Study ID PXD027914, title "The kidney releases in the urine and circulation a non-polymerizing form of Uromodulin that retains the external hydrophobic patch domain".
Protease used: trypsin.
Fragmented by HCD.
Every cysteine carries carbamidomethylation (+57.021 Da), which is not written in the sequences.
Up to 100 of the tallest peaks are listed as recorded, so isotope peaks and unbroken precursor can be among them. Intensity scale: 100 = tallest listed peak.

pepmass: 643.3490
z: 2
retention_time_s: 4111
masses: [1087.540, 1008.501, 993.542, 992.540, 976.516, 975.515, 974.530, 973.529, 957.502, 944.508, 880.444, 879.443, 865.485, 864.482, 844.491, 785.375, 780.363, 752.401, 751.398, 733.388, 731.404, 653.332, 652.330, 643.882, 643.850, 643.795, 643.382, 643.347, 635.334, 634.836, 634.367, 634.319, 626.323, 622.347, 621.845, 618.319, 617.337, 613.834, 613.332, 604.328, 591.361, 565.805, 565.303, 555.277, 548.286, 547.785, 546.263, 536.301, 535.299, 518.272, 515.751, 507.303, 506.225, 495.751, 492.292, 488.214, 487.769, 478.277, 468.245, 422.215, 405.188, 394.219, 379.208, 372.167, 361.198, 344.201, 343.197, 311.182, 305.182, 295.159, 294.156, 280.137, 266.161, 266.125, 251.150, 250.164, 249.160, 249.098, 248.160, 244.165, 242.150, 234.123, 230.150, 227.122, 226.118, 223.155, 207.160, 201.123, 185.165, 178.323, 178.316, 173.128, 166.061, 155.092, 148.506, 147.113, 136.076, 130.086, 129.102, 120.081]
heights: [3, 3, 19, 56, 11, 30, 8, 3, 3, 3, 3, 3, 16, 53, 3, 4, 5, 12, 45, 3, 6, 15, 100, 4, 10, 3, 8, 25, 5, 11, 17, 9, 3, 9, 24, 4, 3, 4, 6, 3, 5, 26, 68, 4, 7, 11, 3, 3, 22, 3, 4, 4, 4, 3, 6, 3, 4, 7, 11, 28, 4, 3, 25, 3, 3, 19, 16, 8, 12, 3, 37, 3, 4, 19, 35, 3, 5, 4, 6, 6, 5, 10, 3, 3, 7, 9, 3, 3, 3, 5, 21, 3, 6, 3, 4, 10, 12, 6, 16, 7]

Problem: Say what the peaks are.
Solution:
ion	m/z
y6	652.330
y10++	565.303
y9	992.540
y8	864.482
y7	751.398
b2	294.156
y9-NH3	975.515
b3	422.215
y10++ iso1	565.805
int. HQI	379.208
prec++	643.347
b4	535.299
int. HQ	266.125
y9 iso1	993.542
b5	634.367
y8 iso1	865.485
a1	129.102
y6 iso1	653.332
y7 iso1	752.401
y3	305.182
imm. Y	136.076
prec-NH3++	634.836
y4	468.245
y9-NH3 iso1	976.516
prec++ iso1	643.850
y1	147.113
y6-H2O	634.319
y9-H2O	974.530
int. HQIV	478.277
y2	248.160
y1-NH3	130.086
int. QI	242.150
prec-NH3++ iso1	635.334
y5	555.277
a2	266.161
y9-H2O++	487.769
a4	507.303
int. PSYGT	506.225
b3-NH3	405.188
y7-H2O	733.388
b4-NH3	518.272
b2 iso1	295.159
y2-H2O	230.150
a3	394.219
b4 iso1	536.301
b5-NH3	617.337

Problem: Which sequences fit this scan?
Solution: (+43.01)-LHQIVPSYGTK - very likely